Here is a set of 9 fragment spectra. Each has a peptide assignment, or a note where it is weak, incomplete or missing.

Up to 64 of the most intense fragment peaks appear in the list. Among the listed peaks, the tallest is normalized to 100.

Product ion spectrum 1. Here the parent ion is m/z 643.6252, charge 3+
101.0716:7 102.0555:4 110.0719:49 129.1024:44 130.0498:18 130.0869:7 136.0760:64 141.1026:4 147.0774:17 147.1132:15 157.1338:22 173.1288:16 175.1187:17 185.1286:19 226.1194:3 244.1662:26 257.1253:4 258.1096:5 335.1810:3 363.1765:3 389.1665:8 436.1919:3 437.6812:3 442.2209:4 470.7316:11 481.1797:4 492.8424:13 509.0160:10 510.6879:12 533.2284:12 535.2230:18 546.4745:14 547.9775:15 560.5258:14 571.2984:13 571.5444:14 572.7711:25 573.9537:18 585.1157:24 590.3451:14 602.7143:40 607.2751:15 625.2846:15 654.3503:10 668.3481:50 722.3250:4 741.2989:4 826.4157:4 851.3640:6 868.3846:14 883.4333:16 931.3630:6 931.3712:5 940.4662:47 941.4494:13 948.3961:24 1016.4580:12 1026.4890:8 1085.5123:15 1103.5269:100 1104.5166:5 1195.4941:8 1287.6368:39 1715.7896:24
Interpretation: PGAHQGNDNGLDNNHLQQ (probable)
Mods: none; From protein: Zinc finger protein 2 (Tb11.01.6590, Q381U0); Residues: 122-139
Fragment matches: 101.0716: Imm-Q, 110.0719: Imm-H, 130.0498: y1-NH3, 147.0774: y1, 226.1194: b3, 257.1253: y2-H2O, 258.1096: y2-NH3, 335.1810: a4, 363.1765: b4, 389.1665: b8²⁺, 437.6812: b9-NH3²⁺, 625.2846: y11-H2O²⁺, 851.3640: y7-NH3, 868.3846: y7, 931.3630: b10-NH3, 948.3961: b10

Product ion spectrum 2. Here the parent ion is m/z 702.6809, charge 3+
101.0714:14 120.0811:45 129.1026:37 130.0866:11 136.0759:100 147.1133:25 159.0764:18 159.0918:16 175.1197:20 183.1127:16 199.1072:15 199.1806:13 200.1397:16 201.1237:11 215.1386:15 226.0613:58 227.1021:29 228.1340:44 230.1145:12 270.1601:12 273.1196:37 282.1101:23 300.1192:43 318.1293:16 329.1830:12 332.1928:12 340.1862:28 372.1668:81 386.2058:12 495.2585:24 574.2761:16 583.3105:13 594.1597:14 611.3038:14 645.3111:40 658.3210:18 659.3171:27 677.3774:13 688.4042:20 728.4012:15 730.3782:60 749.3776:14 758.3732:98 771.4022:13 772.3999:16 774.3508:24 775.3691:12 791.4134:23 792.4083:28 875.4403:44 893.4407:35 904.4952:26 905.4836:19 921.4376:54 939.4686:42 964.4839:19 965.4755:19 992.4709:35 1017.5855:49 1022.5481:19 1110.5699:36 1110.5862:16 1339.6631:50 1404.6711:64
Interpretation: TPYPTRFENDILVAC(cam)PGR (possible)
Fragment matches: 120.0811: Imm-F, 136.0759: Imm-Y, 175.1197: y1, 199.1072: b2, 329.1830: y3, 659.3171: y6, 772.3999: y7, 992.4709: b8

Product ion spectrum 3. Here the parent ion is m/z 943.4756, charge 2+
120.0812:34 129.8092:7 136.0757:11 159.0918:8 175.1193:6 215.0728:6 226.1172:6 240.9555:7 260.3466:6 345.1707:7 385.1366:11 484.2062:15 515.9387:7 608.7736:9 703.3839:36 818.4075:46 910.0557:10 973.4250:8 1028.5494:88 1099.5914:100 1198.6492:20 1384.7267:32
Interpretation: EGDTVWVAPLN(deam)GLWATR (probable)
Mods: deamidation on N11; From protein: Oxidoreductase, putative (Tb07.30D13.370, Q57TX8); Residues: 90-106
Fragment matches: 159.0918: Imm-W, 175.1193: y1, 385.1366: b4-H2O, 484.2062: b5-H2O, 703.3839: y6, 818.4075: y7, 1028.5494: y9, 1099.5914: y10, 1198.6492: y11, 1384.7267: y12

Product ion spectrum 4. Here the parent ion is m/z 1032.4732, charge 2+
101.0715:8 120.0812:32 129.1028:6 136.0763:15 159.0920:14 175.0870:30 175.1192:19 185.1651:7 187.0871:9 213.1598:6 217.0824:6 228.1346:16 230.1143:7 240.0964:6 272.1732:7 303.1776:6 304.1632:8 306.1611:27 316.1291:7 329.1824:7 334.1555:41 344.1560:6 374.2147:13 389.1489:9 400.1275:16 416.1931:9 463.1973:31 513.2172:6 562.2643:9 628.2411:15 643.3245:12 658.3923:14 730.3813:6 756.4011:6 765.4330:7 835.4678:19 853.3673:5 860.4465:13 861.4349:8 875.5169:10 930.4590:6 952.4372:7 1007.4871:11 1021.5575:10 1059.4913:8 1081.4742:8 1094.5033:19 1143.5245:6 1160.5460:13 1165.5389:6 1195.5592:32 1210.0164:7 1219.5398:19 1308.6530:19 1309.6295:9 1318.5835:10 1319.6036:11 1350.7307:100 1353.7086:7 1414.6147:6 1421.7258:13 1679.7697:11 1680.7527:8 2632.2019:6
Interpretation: EQC(cam)LDVVC(cam)EAEQDIAAGR picked at isotope +1 (probable)
Mods: carbamidomethylation on C3 and carbamidomethylation on C8; From protein: Syntaxin binding protein 1, putative (Tb09.160.0780, Q38FW1); Residues: 378-395
Fragment matches: 101.0715: Imm-Q, 175.1192: y1, 230.1143: a2, 240.0964: b2-H2O, 303.1776: y3, 374.2147: y4, 400.1275: b3-H2O, 513.2172: b4-H2O, 628.2411: b5-H2O, 730.3813: y7, 930.4590: y9, 1059.4913: y10, 1219.5398: y11, 1318.5835: y12

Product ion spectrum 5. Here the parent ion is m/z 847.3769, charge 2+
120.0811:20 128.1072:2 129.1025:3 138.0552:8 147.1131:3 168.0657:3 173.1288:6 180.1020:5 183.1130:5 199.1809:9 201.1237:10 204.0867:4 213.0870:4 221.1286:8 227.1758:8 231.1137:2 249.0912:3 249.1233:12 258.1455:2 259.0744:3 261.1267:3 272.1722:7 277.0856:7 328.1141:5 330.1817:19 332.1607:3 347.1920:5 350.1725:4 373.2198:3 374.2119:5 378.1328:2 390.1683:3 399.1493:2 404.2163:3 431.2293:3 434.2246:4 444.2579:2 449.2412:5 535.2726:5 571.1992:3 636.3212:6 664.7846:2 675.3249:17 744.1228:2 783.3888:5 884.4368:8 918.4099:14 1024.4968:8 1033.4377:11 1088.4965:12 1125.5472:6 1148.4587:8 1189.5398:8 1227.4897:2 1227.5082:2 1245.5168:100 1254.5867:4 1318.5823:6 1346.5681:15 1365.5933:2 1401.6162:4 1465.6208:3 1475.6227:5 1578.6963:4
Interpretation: VTFTPDDAGDGC(pam)ATPR (likely)
Fragment matches: 120.0811: Imm-F, 173.1288: a2, 183.1130: b2-H2O, 201.1237: b2, 213.0870: internal-PD, 221.1286: internal-TF-CO, 231.1137: internal-TF-H2O, 249.1233: internal-TF, 272.1722: y2, 328.1141: internal-PDD, 330.1817: b3-H2O, 332.1607: internal-TFT-H2O, 350.1725: internal-TFT, 373.2198: y3, 399.1493: internal-PDDA, 431.2293: b4-H2O, 444.2579: y4, 449.2412: b4, 571.1992: internal-PDDAGD, 664.7846: y13-H2O²⁺, 675.3249: y6, 918.4099: y9, 1033.4377: y10, 1148.4587: y11, 1227.5082: y12-H2O, 1245.5168: y12, 1346.5681: y13, 1475.6227: y14-H2O

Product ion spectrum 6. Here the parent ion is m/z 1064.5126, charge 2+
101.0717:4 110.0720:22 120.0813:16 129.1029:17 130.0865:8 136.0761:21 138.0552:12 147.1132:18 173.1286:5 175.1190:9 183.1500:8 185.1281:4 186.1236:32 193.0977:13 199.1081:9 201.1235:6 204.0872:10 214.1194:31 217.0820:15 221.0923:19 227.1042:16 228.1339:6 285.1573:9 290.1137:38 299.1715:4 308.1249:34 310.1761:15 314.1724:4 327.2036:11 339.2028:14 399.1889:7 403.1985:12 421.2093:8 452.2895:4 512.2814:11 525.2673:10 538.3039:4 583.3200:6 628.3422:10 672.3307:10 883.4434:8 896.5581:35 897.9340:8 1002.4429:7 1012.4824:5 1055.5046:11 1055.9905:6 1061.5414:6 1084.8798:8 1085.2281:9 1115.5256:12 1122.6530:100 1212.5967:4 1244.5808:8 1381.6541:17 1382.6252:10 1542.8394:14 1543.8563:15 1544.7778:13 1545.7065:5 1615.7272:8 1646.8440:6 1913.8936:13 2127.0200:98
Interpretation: NVLNAAYHELSNEFSQYK picked at isotope +1 (confident)
Mods: none; From protein: leucine--tRNA ligase (Tb11.02.1210, Q386D9); Residues: 829-846
Fragment matches: 101.0717: Imm-Q, 110.0720: Imm-H, 120.0813: Imm-F, 129.1029: y1-H2O, 130.0865: y1-NH3, 136.0761: Imm-Y, 147.1132: y1, 186.1236: a2, 214.1194: b2, 299.1715: internal-LNA, 310.1761: y2, 327.2036: b3, 421.2093: y3-NH3, 512.2814: b5, 525.2673: y4, 583.3200: b6, 672.3307: y5, 883.4434: b8, 1002.4429: y8, 1012.4824: b9, 1055.5046: p-NH3²⁺, 1115.5256: y9, 1212.5967: b11, 1244.5808: y10, 1381.6541: y11, 1615.7272: y13, 1913.8936: y16, 2127.0200: p

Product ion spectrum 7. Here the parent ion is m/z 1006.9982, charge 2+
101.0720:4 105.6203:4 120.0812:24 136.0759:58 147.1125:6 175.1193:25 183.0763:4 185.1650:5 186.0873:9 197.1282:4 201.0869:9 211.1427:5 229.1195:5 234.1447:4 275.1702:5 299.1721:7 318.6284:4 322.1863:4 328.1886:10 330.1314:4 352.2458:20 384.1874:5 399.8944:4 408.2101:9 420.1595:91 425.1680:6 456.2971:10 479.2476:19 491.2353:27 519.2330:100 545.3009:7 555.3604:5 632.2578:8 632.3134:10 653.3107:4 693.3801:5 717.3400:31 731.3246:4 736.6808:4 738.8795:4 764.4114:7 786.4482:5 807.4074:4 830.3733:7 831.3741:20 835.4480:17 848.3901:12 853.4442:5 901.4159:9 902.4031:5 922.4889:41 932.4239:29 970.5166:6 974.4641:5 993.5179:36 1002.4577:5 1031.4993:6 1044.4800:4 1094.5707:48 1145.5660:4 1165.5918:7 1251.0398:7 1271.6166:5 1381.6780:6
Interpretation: C(pyrocam)LYVLDTATASAATIASSSK (likely)
Fragment matches: 136.0759: Imm-Y, 147.1125: y1, 229.1195: internal-LD, 234.1447: y2, 328.1886: internal-VLD, 408.2101: y4, 420.1595: b3, 479.2476: y5, 491.2353: a4, 519.2330: b4, 632.3134: b5, 693.3801: y7, 738.8795: y16-H2O²⁺, 764.4114: y8, 830.3733: b7-H2O, 835.4480: y9, 848.3901: b7, 901.4159: b8-H2O, 922.4889: y10, 993.5179: y11, 1002.4577: b9-H2O, 1094.5707: y12, 1165.5918: y13, 1381.6780: y15

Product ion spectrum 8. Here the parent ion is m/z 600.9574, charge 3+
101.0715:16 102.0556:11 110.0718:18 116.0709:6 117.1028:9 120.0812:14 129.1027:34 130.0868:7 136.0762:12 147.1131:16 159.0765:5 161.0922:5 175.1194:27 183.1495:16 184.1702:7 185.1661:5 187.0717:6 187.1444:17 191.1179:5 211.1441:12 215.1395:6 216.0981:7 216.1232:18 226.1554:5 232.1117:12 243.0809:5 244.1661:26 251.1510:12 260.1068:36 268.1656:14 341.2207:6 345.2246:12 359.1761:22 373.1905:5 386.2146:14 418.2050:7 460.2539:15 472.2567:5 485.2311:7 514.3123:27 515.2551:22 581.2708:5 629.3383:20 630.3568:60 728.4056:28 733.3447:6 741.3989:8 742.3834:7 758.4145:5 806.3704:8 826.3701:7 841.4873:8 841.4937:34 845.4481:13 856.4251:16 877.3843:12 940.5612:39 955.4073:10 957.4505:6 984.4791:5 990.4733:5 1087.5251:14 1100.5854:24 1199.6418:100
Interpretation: LHNDTSTGESQGLDAVR picked at isotope +1 (confident)
Mods: none; From protein: Uncharacterized protein (Tb07.27E10.260, Q57ZI4); Residues: 67-83
Fragment matches: 101.0715: Imm-Q, 102.0556: Imm-E, 110.0718: Imm-H, 175.1194: y1, 251.1510: b2, 345.2246: y3, 460.2539: y4, 581.2708: b5, 630.3568: y6, 741.3989: y7-NH3, 758.4145: y7, 826.3701: b8, 845.4481: y8, 955.4073: b9

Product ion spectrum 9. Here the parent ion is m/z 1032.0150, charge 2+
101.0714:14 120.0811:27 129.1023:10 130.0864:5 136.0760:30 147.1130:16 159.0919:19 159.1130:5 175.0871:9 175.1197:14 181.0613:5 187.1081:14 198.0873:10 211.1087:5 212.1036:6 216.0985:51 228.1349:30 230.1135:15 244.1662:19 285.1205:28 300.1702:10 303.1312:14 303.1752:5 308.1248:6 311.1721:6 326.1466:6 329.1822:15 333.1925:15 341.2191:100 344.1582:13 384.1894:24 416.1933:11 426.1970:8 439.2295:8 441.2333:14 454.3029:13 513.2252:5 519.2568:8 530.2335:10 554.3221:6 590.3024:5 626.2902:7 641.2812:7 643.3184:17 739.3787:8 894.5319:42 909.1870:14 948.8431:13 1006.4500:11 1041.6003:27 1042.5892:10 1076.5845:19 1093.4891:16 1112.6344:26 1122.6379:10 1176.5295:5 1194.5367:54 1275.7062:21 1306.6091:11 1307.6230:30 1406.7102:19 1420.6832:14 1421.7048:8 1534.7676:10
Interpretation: SQSVE(-h2o)GAM(ox)YAFPTIELPPK (possible) / SQS(-h2o)VEGAM(ox)YAFPTIELPPK (unlikely)
Fragment matches (top candidate): 101.0714: Imm-Q, 120.0811: Imm-F, 129.1023: y1-H2O, 130.0864: y1-NH3, 136.0760: Imm-Y, 147.1130: y1, 159.1130: internal-SV-CO, 187.1081: internal-SV, 198.0873: b2-H2O, 211.1087: internal-VE(-h2o), 216.0985: b2, 244.1662: y2, 285.1205: b3-H2O, 303.1312: b3, 341.2191: y3, 384.1894: b4-H2O, 426.1970: internal-QSVE(-h2o), 441.2333: internal-PTIE, 454.3029: y4, 554.3221: internal-PTIEL, 894.5319: y8, 1041.6003: y9, 1112.6344: y10, 1275.7062: y11

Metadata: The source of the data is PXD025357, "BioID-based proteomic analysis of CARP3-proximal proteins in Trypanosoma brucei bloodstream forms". In terms of species, the sample is from Trypanosoma brucei. Cleaved with trypsin. Measurements were performed with Q Exactive as the instrument. Note that fragments of known charge are reported as if singly charged.